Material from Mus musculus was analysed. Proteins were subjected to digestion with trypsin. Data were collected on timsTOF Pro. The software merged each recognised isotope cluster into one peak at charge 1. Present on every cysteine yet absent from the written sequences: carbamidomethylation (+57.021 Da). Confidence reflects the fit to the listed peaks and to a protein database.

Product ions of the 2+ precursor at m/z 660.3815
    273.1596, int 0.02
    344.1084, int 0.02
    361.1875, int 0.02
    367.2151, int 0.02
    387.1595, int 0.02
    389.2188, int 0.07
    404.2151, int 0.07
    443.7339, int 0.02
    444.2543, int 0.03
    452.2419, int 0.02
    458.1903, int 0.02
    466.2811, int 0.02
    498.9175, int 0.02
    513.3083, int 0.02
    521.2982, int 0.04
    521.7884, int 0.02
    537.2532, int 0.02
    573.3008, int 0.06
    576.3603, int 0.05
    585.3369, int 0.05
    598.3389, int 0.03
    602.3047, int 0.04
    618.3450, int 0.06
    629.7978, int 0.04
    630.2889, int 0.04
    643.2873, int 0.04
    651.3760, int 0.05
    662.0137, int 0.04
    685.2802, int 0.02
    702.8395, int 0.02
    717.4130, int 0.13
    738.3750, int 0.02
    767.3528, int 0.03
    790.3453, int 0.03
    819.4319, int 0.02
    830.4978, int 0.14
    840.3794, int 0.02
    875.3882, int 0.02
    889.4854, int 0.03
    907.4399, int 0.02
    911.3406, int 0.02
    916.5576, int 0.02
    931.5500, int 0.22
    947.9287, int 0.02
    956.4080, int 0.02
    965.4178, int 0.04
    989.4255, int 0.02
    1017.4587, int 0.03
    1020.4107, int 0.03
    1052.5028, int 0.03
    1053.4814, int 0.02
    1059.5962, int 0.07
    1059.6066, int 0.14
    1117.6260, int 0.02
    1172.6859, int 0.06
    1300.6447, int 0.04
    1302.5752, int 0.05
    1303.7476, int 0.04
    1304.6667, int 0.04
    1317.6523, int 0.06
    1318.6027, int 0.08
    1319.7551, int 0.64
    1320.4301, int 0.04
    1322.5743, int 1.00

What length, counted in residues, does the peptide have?
Peptide length = 11 residues.

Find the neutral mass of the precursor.
It comes to 1318.748 Da, via (m/z − 1.00728) × 2.

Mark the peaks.
404.2151,y4
618.3450,y5
717.4130,y6
830.4978,y7
931.5500,y8
466.2811,y8 2+
1059.6066,y9
1172.6859,y10
389.2188,b3
916.5576,b7
521.2982,y9-H2O 2+
521.7884,y9-NH3 2+
585.3369,b5-H2O
651.3760,parent-H2O 2+
1319.7551,parent

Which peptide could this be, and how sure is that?
FLQTIVK(hib)AEGK (probable)

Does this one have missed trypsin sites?
There are none.

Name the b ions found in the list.
b3 and b7.